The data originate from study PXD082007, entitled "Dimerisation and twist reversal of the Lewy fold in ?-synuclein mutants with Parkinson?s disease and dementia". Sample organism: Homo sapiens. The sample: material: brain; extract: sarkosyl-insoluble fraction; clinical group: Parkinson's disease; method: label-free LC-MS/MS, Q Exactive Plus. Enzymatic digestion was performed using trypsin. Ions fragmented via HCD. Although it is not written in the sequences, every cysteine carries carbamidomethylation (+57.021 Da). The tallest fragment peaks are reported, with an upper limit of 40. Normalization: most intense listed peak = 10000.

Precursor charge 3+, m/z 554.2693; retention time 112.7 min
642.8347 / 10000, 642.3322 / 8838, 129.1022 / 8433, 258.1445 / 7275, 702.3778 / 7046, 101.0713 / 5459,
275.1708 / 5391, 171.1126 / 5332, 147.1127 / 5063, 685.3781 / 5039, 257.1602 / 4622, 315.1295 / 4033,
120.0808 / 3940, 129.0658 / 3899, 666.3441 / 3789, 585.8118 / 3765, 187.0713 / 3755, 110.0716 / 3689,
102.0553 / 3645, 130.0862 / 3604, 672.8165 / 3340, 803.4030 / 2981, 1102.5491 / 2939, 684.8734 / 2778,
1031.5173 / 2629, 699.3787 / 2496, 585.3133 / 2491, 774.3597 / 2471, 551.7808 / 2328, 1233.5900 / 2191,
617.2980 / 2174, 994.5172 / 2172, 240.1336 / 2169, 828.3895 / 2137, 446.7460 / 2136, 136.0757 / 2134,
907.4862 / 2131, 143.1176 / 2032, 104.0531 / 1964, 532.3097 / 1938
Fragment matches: 147.1127 y_1 +K, 275.1708 y_2 +Q, 666.3441 y_5 +LYN[Deamidated], 803.4030 y_6 +H, 1031.5173 y_8 +DL, 1102.5491 y_9 +A, 551.7808 y_9^2, 1233.5900 y_10 +M, 617.2980 y_10^2, 774.3597 y_13^2 +GEQ, 171.1126 b_2 +LG, 129.1022 y_1-H2O, 130.0862 y_1-NH3, 257.1602 y_2-H2O, 258.1445 y_2-NH3, 672.8165 y_11-NH3^2, 143.1176 a_2, 315.1295 int. GEQ, 101.0713 imm(Q), 102.0553 imm(E), 104.0531 imm(M), 110.0716 imm(H), 136.0757 imm(Y)
Suggested sequence: LGEQMADLHLYN[Deamidated]QK
Probability: 0.98
Calculated mass: 1659.7927 Da
Error: -4.0 ppm
Share of listed intensity explained: 57%
Bonds covered: 9 of 13
Protein: Fructosamine-3-kinase (FN3K, Q9H479)
Organism: Homo sapiens
Measured neutral mass: 1659.786 Da